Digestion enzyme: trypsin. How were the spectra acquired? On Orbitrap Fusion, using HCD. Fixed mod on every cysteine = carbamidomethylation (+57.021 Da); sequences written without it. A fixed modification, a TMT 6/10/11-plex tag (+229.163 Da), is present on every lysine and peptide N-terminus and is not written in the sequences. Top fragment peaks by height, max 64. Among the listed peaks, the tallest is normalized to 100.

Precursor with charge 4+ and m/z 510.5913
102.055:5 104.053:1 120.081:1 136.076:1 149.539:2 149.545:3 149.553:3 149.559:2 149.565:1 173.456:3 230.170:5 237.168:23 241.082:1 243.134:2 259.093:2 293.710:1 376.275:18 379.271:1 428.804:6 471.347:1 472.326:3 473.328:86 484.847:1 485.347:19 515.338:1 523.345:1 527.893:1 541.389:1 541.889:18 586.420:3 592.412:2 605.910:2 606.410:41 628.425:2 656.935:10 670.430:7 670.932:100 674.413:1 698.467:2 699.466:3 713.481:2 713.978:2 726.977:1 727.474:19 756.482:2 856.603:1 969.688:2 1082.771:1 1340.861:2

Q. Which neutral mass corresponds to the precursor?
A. Subtract 1.00728 from the m/z and multiply the result by 4: 2038.336 Da.

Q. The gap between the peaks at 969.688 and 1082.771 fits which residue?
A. The gap comes to 113.083. The residue that fits is leucine or isoleucine (L/I), residue mass 113.084.

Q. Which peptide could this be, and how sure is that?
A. KGIVLLEELLPK
Confidence in the match: near certain

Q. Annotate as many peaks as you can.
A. y1 +K = 376.275, y2 +P = 473.328, y2 2+ = 237.168, y3 2+ +L = 293.710, b3 2+ +KGI = 379.271, b4 +V = 856.603, b4 2+ = 428.804, b5 +L = 969.688, b5 2+ = 485.347, b6 +L = 1082.771, b6 2+ = 541.889, b7 2+ +E = 606.410, b8 +E = 1340.861, b8 2+ = 670.932, b9 2+ +L = 727.474, internal EE-H2O = 241.082, internal LE = 243.134, internal EE = 259.093, immonium E = 102.055, whole tag = 230.170

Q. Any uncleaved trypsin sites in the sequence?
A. Cleavage was missed after K1, for a total of 1.